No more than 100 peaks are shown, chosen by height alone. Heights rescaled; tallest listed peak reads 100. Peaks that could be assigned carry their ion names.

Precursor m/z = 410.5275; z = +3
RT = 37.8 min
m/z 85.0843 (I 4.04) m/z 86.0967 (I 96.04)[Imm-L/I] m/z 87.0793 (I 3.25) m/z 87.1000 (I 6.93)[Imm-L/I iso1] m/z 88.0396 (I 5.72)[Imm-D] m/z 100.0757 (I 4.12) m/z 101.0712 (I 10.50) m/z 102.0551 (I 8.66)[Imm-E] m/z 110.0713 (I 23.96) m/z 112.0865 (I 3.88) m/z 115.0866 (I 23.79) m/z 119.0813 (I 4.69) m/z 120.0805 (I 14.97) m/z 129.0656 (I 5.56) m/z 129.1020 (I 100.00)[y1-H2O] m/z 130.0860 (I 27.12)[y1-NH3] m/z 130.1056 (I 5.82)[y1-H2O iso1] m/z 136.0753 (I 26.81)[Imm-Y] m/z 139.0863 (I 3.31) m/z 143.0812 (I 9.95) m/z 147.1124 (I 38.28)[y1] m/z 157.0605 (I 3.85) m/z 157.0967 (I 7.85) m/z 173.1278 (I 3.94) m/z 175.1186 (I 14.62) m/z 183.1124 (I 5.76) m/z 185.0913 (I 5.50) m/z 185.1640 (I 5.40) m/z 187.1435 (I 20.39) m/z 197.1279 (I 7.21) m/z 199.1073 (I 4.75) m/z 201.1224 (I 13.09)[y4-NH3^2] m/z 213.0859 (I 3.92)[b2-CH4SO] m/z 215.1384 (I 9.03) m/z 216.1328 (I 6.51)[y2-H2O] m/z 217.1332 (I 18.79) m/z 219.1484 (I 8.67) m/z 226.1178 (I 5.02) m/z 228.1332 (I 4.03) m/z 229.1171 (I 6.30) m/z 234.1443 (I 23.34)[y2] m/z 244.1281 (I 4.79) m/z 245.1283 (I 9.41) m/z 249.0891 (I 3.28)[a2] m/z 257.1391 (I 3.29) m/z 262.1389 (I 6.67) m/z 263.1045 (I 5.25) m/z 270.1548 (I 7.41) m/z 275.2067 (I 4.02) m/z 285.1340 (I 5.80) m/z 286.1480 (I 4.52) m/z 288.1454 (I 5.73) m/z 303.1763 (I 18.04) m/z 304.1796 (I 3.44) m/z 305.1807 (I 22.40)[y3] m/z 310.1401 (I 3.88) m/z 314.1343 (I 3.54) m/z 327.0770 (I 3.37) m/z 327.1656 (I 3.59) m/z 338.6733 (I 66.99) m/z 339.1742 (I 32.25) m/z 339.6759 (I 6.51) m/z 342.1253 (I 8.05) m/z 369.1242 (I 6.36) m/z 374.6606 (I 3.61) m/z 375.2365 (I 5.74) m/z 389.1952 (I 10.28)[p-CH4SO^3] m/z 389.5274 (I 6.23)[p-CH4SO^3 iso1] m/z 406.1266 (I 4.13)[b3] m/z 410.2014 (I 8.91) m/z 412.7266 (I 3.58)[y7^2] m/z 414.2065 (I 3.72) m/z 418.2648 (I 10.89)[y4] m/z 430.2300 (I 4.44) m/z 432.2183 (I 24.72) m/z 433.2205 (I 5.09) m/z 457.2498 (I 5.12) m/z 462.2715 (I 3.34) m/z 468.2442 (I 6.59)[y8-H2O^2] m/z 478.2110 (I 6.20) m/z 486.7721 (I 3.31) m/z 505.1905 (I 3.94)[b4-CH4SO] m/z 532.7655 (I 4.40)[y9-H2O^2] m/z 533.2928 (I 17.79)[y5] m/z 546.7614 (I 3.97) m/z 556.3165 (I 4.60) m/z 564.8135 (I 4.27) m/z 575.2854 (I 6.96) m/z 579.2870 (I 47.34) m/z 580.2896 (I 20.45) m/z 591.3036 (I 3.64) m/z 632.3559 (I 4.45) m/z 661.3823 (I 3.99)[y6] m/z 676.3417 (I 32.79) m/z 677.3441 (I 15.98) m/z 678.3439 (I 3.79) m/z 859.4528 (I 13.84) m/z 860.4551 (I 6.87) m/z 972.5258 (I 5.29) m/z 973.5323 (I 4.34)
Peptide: M(ox)EEYKDLASK
Match confidence: 99%
Also possible: nothing close
PTMs: oxidation on M1
Formula: C52H84N12O20S
Calculated monoisotopic mass: 1228.5646 Da
Mass error: -3.2 ppm
Bonds covered: 7 of 9
Protein match: UBA domain-containing protein RUP1 (RUP1, Q12242)
Protein's organism: Saccharomyces cerevisiae
Neutral mass: 1228.561 Da
Order taken from the database: M1-E3

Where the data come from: The sample was taken from Saccharomyces cerevisiae. Experimental condition: material: whole cell lysate, affinity pulldown eluate; medium: YPD; time: mid-exponential phase. Digested with trypsin. The peptides were measured on Q Exactive.